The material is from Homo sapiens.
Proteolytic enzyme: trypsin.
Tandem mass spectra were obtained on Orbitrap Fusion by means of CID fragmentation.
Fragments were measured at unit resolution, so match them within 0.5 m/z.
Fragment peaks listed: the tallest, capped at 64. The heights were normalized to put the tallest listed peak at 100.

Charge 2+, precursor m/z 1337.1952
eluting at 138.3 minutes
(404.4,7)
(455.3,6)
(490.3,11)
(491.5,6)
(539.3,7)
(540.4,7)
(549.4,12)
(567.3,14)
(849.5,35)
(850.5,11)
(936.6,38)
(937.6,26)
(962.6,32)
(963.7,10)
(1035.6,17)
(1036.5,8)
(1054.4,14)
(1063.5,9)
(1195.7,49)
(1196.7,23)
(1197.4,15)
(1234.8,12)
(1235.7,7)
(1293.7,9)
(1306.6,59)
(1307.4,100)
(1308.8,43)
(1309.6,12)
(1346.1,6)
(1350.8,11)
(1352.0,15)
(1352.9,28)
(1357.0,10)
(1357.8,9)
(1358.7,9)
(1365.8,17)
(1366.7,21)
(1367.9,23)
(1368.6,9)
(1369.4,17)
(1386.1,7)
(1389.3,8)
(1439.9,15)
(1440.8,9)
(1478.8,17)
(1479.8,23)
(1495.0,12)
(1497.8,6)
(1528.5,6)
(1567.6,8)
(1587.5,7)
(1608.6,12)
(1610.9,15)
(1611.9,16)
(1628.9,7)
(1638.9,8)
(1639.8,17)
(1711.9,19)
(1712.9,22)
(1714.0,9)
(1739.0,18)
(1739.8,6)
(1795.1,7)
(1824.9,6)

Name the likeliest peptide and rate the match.
[+229.1629]-SSYPGQITGNMIC[+57.0215]VGFLEGGK[+229.1629]
Probability: 0.99

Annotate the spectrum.
b2 (404.4), y3 (490.3), a3 (539.3), b3-18 (549.4), b3 (567.3), b6 (849.5), b6+i (850.5), y7 (936.6), y7+i (937.6), b7 (962.6), b7+i (963.7), y8 or a8 (1035.6), y18(2+) (1054.4), y9 (1195.7), y9+i (1196.7), b10 (1234.8), b10+i (1235.7), y10 (1308.8), y10+i (1309.6), b11 (1365.8), y11 (1439.9), y11+i (1440.8), b12 (1478.8), y13 (1610.9), y13+i (1611.9), b13 (1638.9), y14 (1711.9), y14+i (1712.9), b15 (1795.1)

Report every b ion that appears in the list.
b2, b3, b6, b7, b10, b11, b12, b13 and b15.

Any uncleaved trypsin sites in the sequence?
None.

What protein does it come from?
Trypsin (P00761, Sus scrofa), residues 158 to 178.